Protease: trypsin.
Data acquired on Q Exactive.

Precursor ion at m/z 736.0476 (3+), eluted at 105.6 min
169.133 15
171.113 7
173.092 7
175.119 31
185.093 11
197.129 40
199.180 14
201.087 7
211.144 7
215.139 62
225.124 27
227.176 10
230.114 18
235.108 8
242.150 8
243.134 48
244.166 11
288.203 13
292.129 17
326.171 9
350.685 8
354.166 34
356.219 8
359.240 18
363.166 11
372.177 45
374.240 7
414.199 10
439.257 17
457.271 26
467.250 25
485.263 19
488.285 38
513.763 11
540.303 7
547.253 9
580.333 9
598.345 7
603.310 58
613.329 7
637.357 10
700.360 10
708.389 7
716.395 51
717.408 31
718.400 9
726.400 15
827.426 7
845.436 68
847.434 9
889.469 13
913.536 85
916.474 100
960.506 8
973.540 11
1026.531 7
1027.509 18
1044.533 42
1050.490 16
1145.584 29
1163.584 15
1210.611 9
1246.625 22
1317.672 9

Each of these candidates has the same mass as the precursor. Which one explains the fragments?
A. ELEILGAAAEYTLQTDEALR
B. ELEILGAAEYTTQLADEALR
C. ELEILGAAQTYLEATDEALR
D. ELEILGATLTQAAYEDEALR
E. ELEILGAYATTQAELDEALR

Option E: ELEILGAYATTQAELDEALR. b and y ions that find a matching peak: 10 for A, 10 for B, 11 for C, 10 for D and 19 for E.

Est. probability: 99%
Identified fragments:
916.474 → y8
845.436 → y7
215.139 → a2
603.310 → y5
716.395 → y6
243.134 → b2
372.177 → b3
1044.533 → y9
488.285 → y4
354.166 → b3-H2O
175.119 → y1
1145.584 → y10
225.124 → b2-H2O
467.250 → b4-H2O
1246.625 → y11
485.263 → b4
230.114 → internal TQ
1027.509 → y9-NH3
359.240 → y3
292.129 → internal GAY
726.400 → b7
199.180 → internal IL-CO
889.469 → b8
288.203 → y2
363.166 → internal GAYA
513.763 → y9-H2O 2+
637.357 → b6-H2O
227.176 → internal IL
580.333 → b5-H2O
1317.672 → y12
235.108 → internal AY
242.150 → internal LGA
356.219 → internal LEI
960.506 → b9
171.113 → internal LG
827.426 → y7-H2O
201.087 → internal AE
598.345 → b5
1026.531 → y9-H2O
173.092 → internal AT
708.389 → b7-H2O